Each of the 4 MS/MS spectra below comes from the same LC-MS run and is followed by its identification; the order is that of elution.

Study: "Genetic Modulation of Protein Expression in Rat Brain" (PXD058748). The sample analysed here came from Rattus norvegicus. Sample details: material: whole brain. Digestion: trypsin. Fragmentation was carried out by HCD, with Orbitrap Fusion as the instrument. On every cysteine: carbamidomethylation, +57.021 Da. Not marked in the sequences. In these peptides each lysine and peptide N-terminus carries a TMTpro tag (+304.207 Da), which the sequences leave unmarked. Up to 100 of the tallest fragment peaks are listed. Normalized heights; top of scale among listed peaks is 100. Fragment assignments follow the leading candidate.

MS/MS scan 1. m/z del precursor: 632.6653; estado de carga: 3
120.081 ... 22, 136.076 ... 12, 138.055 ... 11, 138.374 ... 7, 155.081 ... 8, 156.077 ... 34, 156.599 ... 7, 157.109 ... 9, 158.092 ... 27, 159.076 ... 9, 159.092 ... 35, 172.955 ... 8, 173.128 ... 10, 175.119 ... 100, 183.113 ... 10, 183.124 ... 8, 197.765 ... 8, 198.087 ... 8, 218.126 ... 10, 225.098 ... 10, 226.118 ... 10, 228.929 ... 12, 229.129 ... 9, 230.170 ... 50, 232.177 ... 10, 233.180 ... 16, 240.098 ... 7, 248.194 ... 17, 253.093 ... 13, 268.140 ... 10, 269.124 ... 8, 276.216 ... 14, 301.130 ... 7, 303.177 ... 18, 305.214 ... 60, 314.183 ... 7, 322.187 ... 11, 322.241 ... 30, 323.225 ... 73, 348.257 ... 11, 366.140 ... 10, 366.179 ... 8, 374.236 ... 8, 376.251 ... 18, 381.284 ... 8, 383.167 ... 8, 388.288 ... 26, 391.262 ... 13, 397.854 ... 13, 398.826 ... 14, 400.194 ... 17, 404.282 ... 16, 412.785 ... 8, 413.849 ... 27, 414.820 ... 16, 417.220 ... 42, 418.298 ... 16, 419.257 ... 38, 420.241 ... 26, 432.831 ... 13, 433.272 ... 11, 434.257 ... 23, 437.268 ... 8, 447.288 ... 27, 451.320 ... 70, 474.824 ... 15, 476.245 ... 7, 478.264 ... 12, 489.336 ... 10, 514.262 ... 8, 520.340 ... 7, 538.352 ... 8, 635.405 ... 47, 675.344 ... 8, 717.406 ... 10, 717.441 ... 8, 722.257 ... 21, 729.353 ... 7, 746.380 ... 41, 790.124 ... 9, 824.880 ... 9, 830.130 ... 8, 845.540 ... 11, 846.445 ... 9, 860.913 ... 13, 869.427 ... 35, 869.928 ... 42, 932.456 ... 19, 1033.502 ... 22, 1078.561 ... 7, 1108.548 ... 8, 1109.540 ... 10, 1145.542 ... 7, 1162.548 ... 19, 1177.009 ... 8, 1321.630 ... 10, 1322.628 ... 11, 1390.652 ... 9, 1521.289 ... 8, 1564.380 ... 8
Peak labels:
| m/z | ion |
|---|---|
| 175.119 | y(1) +R |
| 303.177 | y(2) +Q |
| 417.220 | y(3) +N |
| 746.380 | y(6) +LSE |
| 932.456 | y(7) +W |
| 1033.502 | y(8) +T |
| 1162.548 | y(9) +E |
| 376.251 | b(1) +A |
| 447.288 | b(2) +A |
| 157.109 | y(1)-H2O |
| 158.092 | y(1)-NH3 |
| 400.194 | y(3)-NH3 |
| 729.353 | y(6)-NH3 |
| 717.406 | b(4)-NH3 |
| 846.445 | b(5)-NH3 |
| 348.257 | a(1) |
| 159.092 | imm W |
| 305.214 | cleaved tag |
Interpretation: AAMRETWLSENQR, 0.95
Chemical formula: C74[13C]7H131N23[15N]2O25S

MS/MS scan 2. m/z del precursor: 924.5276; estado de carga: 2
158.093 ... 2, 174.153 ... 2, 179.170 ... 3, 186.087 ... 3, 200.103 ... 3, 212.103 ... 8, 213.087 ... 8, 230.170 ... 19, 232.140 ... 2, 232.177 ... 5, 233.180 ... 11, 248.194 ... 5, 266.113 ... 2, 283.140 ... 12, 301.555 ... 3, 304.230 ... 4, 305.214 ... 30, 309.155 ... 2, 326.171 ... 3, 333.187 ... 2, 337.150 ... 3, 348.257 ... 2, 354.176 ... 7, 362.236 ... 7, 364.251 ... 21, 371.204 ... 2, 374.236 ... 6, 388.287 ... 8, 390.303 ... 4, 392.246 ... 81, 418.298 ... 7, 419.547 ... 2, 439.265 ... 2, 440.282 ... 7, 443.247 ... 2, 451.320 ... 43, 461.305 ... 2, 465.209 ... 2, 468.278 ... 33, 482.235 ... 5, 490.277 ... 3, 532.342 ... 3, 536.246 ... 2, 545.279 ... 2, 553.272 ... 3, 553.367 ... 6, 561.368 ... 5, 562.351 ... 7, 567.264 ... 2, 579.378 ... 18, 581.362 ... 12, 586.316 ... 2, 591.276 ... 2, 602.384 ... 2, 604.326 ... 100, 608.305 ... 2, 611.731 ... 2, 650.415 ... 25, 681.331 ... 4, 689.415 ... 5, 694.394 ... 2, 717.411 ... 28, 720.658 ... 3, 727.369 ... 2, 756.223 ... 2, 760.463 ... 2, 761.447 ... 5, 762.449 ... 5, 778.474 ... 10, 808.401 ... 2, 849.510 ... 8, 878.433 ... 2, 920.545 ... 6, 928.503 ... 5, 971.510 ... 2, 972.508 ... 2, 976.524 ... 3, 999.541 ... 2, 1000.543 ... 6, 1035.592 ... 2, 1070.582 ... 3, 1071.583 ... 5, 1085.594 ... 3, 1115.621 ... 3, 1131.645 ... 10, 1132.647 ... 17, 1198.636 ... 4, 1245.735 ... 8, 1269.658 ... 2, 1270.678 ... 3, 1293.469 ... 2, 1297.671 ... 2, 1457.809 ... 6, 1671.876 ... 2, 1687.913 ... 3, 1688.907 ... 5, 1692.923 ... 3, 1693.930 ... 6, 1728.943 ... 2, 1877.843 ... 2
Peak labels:
| m/z | ion |
|---|---|
| 451.320 | y(1) +K |
| 579.378 | y(2) +Q |
| 650.415 | y(3) +A |
| 778.474 | y(4) +Q |
| 849.510 | y(5) +A |
| 920.545 | y(6) +A |
| 1131.645 | y(8) +PN |
| 392.246 | b(1) +S |
| 604.326 | b(3) +PD |
| 717.411 | b(4) +L |
| 928.503 | b(6) +PN |
| 999.541 | b(7) +A |
| 1070.582 | b(8) +A |
| 1198.636 | b(9) +Q |
| 561.368 | y(2)-H2O |
| 562.351 | y(2)-NH3 |
| 760.463 | y(4)-H2O |
| 761.447 | y(4)-NH3 |
| 586.316 | b(3)-H2O |
| 364.251 | a(1) |
| 461.305 | a(2) |
| 689.415 | a(4) |
| 158.093 | int(NA-CO) |
| 186.087 | int(NA) |
| 200.103 | int(AQ) |
| 212.103 | int(PN) |
| 213.087 | int(PD) |
| 283.140 | int(PNA) |
| 326.171 | int(PDL) |
| 354.176 | int(PNAA) |
| 482.235 | int(PNAAQ) |
| 553.272 | int(PNAAQA) |
| 608.305 | int(PDLPNA) |
| 305.214 | cleaved tag |
Interpretation: SPDLPNAAQAQK, 0.99
Chemical formula: C68[13C]14H136N18[15N]4O25

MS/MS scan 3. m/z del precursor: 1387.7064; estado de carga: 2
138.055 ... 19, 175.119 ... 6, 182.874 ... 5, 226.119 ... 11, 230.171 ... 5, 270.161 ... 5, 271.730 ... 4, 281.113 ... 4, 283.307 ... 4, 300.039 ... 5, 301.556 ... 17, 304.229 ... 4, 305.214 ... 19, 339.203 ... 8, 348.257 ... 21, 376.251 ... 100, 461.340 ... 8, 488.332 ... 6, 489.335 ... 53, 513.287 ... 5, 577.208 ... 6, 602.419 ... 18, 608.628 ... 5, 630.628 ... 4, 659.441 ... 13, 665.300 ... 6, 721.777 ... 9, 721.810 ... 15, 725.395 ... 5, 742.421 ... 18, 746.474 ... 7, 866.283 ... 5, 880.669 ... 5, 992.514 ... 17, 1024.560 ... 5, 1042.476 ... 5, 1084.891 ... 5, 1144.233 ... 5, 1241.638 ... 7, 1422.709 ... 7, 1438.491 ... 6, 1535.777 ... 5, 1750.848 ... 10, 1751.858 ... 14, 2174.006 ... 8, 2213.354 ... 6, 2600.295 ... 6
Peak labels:
| m/z | ion |
|---|---|
| 175.119 | y(1) +R |
| 742.421 | y(6) |
| 992.514 | y(8) +YS |
| 1750.848 | y(15) |
| 376.251 | b(1) +A |
| 489.335 | b(2) +I |
| 602.419 | b(3) +L |
| 659.441 | b(4) +G |
| 746.474 | b(5) +S |
| 1024.560 | b(7) +YD |
| 2600.295 | b(21) |
| 725.395 | y(6)-NH3 |
| 348.257 | a(1) |
| 461.340 | a(2) |
| 226.119 | int(PQ) |
| 339.203 | int(PQL) |
| 305.214 | cleaved tag |
| 1751.858 | y(15) 13C |
Interpretation: AILGSYDSELTQAEYSPQLTQR, 0.90
Chemical formula: C115[13C]7H193N29[15N]2O42

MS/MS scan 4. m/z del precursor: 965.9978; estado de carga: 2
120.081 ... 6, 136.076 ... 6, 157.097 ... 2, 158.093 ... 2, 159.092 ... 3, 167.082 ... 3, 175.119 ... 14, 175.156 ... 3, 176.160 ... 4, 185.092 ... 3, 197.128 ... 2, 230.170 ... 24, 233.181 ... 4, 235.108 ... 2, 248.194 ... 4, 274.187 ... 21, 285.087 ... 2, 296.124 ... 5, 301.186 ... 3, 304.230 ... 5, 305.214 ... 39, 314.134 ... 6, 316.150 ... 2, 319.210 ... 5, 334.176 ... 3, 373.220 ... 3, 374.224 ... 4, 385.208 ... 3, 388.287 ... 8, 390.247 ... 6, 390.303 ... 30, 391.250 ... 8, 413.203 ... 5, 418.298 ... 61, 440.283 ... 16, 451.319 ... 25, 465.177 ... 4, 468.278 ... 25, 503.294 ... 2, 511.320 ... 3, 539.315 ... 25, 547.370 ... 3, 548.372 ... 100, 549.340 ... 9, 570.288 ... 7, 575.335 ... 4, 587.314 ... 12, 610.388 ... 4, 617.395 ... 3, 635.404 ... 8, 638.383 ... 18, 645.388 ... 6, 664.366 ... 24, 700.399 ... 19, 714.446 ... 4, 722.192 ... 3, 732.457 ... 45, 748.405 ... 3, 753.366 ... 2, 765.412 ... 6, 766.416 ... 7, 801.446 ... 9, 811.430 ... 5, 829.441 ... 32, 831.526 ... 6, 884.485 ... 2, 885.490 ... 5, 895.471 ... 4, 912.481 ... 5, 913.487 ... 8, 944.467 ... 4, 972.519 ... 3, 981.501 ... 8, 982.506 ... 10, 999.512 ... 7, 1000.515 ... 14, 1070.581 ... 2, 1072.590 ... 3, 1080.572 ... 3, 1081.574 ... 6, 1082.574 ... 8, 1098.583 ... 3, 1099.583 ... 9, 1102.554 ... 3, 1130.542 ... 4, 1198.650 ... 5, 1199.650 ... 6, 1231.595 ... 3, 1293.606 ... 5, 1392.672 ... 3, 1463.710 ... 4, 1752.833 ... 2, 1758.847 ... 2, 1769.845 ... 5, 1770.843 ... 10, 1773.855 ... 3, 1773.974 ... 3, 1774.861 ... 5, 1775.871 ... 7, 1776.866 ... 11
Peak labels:
| m/z | ion |
|---|---|
| 175.119 | y(1) +R |
| 274.187 | y(2) +V |
| 587.314 | y(5) +PSE |
| 700.399 | y(6) +L |
| 829.441 | y(7) +E |
| 944.467 | y(8) +D |
| 1130.542 | y(9) +W |
| 1293.606 | y(10) +Y |
| 1392.672 | y(11) +V |
| 1463.710 | y(12) +A |
| 468.278 | b(1) +Y |
| 539.315 | b(2) +A |
| 638.383 | b(3) +V |
| 801.446 | b(4) +Y |
| 1102.554 | b(6) +WD |
| 1231.595 | b(7) +E |
| 158.093 | y(1)-NH3 |
| 570.288 | y(5)-NH3 |
| 811.430 | y(7)-H2O |
| 440.283 | a(1) |
| 511.320 | a(2) |
| 610.388 | a(3) |
| 296.124 | int(PSE-H2O) |
| 314.134 | int(PSE) |
| 316.150 | int(SEV) |
| 334.176 | int(AVY) |
| 413.203 | int(PSEV) |
| 465.177 | int(YWD) |
| 136.076 | imm Y |
| 159.092 | imm W |
| 305.214 | cleaved tag |
Interpretation: YAVYWDELPSEVR, 0.99
Chemical formula: C84[13C]7H132N18[15N]2O26